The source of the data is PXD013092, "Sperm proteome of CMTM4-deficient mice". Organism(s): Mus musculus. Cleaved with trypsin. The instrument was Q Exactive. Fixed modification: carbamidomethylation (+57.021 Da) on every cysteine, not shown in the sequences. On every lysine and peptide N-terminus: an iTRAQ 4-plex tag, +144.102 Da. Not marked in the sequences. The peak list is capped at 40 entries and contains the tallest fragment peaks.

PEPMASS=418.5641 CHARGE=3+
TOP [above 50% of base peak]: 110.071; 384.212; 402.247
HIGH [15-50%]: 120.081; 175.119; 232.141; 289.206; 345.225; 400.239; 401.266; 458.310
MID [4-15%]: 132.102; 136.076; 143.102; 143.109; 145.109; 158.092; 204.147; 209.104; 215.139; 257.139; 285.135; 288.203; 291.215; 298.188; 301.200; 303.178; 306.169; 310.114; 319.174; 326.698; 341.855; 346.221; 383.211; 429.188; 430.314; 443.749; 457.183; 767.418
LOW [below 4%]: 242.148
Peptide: SLLHGDFHAL
Reliability: very strong
Modifications: only the fixed ones
Formula: C55[13C]3H88N15[15N]O15
Error: +1.5 ppm
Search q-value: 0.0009
Neutral mass: 1252.670 Da
Specificity: one end was not made by the enzyme
Order not fixed by the main ion series: F7-A9
Ions assigned:
ion	m/z
immonium H	110.07
immonium F	120.08
y(1)	132.10
tag ion	145.11
a(1)	204.15
internal HA	209.10
b(1)	232.14
internal FH-CO	257.14
internal FH	285.14
b(4)++	298.19
internal HGD	310.11
b(5)++	326.70
b(2)	345.23
b(6)++	384.21
a(3)	430.31
internal HGDF	457.18
b(3)	458.31
b(6)	767.42